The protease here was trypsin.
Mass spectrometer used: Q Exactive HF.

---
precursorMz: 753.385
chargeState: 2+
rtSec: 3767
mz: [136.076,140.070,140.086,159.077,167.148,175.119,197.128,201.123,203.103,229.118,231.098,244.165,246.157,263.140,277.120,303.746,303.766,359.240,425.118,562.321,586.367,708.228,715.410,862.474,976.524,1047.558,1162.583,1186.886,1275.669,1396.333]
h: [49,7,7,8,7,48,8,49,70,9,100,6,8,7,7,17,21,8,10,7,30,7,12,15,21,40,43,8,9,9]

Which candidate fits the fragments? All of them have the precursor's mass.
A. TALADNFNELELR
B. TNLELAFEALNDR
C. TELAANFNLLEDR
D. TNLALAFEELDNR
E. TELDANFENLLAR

E = TELDANFENLLAR. Matched ions (b and y): 1 for A, 1 for B, 4 for C, 1 for D and 11 for E.

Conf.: 99%
Peaks accounted for: 175.119 -> y1, 246.157 -> y2, 359.240 -> y3, 586.367 -> y5, 715.410 -> y6, 862.474 -> y7, 976.524 -> y8, 1047.558 -> y9, 1162.583 -> y10, 1275.669 -> y11, 231.098 -> b2, 203.103 -> a2, 201.123 -> internal-LD-CO, 229.118 -> internal-LD, 277.120 -> internal-FE